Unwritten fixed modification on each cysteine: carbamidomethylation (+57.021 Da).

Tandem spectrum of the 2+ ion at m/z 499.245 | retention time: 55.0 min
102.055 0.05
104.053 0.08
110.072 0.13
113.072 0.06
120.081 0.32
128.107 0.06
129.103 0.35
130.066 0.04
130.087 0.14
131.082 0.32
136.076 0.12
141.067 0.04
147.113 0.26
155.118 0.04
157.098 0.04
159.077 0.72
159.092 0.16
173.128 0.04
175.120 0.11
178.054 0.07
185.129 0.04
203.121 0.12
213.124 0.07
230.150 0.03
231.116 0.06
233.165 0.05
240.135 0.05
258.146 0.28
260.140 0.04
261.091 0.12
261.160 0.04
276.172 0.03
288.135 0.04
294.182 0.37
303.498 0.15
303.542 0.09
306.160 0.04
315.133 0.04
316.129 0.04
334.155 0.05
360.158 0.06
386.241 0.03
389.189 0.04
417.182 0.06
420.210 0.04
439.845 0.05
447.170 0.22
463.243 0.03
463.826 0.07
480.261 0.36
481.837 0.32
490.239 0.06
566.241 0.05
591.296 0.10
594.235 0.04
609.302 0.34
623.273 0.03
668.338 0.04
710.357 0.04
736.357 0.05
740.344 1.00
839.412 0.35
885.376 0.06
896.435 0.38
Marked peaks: {"y1 +K": 147.113, "y2 +F": 294.182, "y3 +W": 480.261, "y4 +E": 609.302, "y5 +M": 740.344, "y6 +V": 839.412, "y6^2+": 420.210, "y7 +G": 896.435, "b2 +TG": 159.077, "b3 +V": 258.146, "b4 +M": 389.189, "y1-18": 129.103, "y1-17": 130.087, "y2-18": 276.172, "y4-18": 591.296, "b2-18": 141.067, "b3-18": 240.135, "a2": 131.082, "a3": 230.150, "precursor-18^2+": 490.239, "int(GV)": 157.098, "int(VM-28)": 203.121, "int(VM)": 231.116, "int(ME)": 261.091, "int(EW-28)": 288.135, "int(WF-28)": 306.160, "int(EW)": 316.129, "int(WF)": 334.155, "int(VME)": 360.158, "int(GVME)": 417.182, "int(MEW)": 447.170, "int(MEWF)": 594.235, "imm. E": 102.055, "imm. M": 104.053, "imm. F": 120.081, "imm. W": 159.092}
Candidate peptides:
  TGVMEWFK [very strong]
Chemical formula: C47H68N10O12S; Monoisotopic mass: 996.4739 Da; Explained intensity: 78%; Backbone bonds with an ion: 7 of 7; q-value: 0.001; Protein match: Cell division protein FtsA (ftsA, A0ABT6TKV4); Residues: 401-408; Order not fixed by the main ion series: none

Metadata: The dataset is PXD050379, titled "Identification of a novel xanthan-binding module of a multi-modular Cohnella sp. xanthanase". Sample from Cohnella sp. Proteins were cut into peptides with trypsin. Fragment spectra were generated by HCD and measured on Q Exactive HF.